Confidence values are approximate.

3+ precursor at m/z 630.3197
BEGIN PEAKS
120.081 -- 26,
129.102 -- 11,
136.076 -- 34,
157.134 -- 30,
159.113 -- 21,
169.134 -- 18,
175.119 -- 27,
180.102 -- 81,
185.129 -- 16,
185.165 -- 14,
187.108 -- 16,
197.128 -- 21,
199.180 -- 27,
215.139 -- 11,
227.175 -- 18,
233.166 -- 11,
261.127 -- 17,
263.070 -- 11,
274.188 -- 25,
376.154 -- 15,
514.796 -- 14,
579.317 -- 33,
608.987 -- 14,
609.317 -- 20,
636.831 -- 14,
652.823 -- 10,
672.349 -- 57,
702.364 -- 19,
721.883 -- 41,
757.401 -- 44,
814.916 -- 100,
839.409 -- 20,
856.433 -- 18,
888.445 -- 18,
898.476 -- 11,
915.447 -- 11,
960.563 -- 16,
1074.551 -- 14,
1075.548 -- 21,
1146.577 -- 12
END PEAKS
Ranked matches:
#1 LM[+15.9949]DAVADELGLGREEVR 0.99
Calculated monoisotopic mass: 1887.9360 Da | Mass error: +0.7 ppm | Share of listed intensity explained: 49% | Backbone bonds with an ion: 9 of 16 | Observed mass: 1887.937 Da | Order taken from the database: L1-M2, L9-E15
Labelled peaks:
BEGIN PEAKS
120.081 -- 26 "?",
129.102 -- 11 "?",
136.076 -- 34 "?",
157.134 -- 30 "?",
159.113 -- 21 "?",
169.134 -- 18 "?",
175.119 -- 27 "y1",
180.102 -- 81 "?",
185.129 -- 16 "?",
185.165 -- 14 "?",
187.108 -- 16 "?",
197.128 -- 21 "b2-CH4SO",
199.180 -- 27 "?",
215.139 -- 11 "?",
227.175 -- 18 "?",
233.166 -- 11 "?",
261.127 -- 17 "b2",
263.070 -- 11 "int. M[+15.9949]D",
274.188 -- 25 "y2",
376.154 -- 15 "b3",
514.796 -- 14 "y9²⁺",
579.317 -- 33 "y10²⁺",
608.987 -- 14 "prec-CH4SO³⁺",
609.317 -- 20 "prec-CH4SO³⁺+i",
636.831 -- 14 "y11²⁺",
652.823 -- 10 "?",
672.349 -- 57 "y12²⁺",
702.364 -- 19 "?",
721.883 -- 41 "y13²⁺",
757.401 -- 44 "y14²⁺",
814.916 -- 100 "y15²⁺",
839.409 -- 20 "?",
856.433 -- 18 "?",
888.445 -- 18 "?",
898.476 -- 11 "y8-NH3",
915.447 -- 11 "?",
960.563 -- 16 "?",
1074.551 -- 14 "?",
1075.548 -- 21 "?",
1146.577 -- 12 "?"
END PEAKS

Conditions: The sample: organism: Metallosphaera javensis; material: whole cells; treatment: none (host monoculture). Proteolysis: trypsin. The spectra come from Orbitrap Exploris 480, and fragmentation was by HCD.